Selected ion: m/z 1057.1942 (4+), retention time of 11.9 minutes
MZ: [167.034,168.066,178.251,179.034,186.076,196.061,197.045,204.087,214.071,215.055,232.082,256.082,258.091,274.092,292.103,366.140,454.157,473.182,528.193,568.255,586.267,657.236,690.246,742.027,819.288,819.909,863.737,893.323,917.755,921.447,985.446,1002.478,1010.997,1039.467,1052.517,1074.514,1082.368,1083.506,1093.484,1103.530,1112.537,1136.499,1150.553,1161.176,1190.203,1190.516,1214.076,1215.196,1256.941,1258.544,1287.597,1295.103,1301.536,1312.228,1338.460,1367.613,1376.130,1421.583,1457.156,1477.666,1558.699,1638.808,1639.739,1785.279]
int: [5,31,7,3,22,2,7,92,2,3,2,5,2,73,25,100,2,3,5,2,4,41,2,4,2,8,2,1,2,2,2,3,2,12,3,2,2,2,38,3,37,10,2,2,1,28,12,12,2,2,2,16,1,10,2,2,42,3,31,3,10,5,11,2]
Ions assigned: nothing assigned
Top hit: none found

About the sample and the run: Sampled organism(s): Homo sapiens. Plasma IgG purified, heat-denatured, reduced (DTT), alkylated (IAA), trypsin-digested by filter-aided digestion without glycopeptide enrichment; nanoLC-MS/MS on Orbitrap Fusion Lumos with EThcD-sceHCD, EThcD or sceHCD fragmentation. Enzyme used for proteolysis: trypsin. Tandem mass spectra were obtained on Orbitrap Fusion Lumos by means of HCD fragmentation.